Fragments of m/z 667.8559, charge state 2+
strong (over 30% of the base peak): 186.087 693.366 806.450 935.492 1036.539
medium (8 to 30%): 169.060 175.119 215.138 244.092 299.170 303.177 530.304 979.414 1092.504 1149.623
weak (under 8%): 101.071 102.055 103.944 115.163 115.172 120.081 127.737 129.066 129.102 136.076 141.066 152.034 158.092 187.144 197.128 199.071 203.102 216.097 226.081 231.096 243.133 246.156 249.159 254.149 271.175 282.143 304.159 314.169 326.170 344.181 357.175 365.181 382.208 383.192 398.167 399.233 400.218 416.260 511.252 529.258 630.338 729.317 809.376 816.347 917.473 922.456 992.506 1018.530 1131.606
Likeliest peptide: GQITELYNLGAR
Estimated confidence: 0.99
Theoretical neutral mass: 1333.6990 Da
Error: -1.3 ppm
Matched intensity: 81%
Cleavages seen: 10 of 11
Source protein: Uncharacterized protein (MARPO_0108s0018, A0A2R6WCU2)
Residues: 227-238
Assignments:
Q immonium	101.071
E immonium	102.055
int GA	129.066
Y immonium	136.076
a(2)	158.092
b(2)-NH3	169.060
y(1)	175.119
b(2)	186.087
int IT-CO	187.144
int IT-H2O	197.128
int TE-CO	203.102
int IT	215.138
int TE	231.096
int EL	243.133
y(2)	246.156
a(3)	271.175
b(3)-NH3	282.143
b(3)	299.170
y(3)	303.177
int ITE-H2O	326.170
int ITE	344.181
b(4)-H2O	382.208
b(4)-NH3	383.192
y(4)-NH3	399.233
b(4)	400.218
y(4)	416.260
b(5)-H2O	511.252
b(5)	529.258
y(5)	530.304
y(11)-H2O²⁺	630.338
y(6)	693.366
y(7)	806.450
y(8)-H2O	917.473
y(8)	935.492
y(9)-H2O	1018.530
y(9)	1036.539
y(10)-H2O	1131.606
y(10)	1149.623
Likely interfering peptide: NEIYSYFDER (2+), giving b(2) 244.092, y(2) 304.159, b(3) 357.175, y(5) 729.317, y(6) 816.347, y(7) 979.414, y(8) 1092.504

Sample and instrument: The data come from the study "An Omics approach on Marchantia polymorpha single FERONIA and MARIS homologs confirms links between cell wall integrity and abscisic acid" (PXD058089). Sample: Marchantia polymorpha. Experimental condition: run type: fraction series; material: thallus with rhizoids; pooled conditions: Tak-1, Tak-2, Mpfer-1, Mpmri-1; extract: strong cation exchange fractionation; fraction: SCX fraction 7. The protease here was trypsin. The measurements used Q Exactive Plus as the mass spectrometer and HCD for fragmentation.